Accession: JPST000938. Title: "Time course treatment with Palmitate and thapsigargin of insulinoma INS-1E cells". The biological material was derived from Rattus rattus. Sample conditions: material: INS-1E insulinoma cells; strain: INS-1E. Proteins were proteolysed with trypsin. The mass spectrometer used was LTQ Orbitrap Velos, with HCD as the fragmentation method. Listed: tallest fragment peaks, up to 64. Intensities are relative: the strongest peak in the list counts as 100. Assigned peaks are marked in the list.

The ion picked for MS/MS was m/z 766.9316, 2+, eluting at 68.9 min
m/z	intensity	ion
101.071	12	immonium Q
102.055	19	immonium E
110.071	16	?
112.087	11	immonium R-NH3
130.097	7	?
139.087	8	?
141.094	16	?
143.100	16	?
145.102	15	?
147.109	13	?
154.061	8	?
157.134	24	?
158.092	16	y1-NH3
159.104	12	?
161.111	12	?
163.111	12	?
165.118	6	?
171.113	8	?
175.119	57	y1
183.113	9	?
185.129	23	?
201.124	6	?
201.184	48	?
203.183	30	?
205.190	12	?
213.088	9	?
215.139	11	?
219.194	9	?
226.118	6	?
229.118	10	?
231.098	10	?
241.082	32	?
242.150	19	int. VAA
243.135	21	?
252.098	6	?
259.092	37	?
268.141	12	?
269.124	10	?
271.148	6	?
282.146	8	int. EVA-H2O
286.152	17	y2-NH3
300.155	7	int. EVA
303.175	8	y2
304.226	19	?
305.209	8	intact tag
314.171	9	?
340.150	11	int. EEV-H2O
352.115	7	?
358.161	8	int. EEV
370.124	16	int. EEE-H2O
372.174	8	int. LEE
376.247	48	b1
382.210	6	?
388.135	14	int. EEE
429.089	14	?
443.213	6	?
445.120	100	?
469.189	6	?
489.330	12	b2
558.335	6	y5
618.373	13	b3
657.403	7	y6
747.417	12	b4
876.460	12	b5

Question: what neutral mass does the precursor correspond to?
It comes to 1531.849 Da, via (m/z − 1.00728) × 2.

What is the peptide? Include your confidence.
1. (itraq8)-ALEEEVAALQR	firm

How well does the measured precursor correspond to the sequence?
Calculated m/z 766.9329 implies an error of -1.7 ppm.

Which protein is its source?
Centromere protein P (Cenpp, A0A1W2Q6F6, Rattus norvegicus), residues 10 to 20; number of other genes with the same peptide: 1.

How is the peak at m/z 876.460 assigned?
What appears at m/z 876.460 is b5, namely the first 5 residues (ALEEE), charge 1+.

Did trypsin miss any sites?
Missed cleavages: none.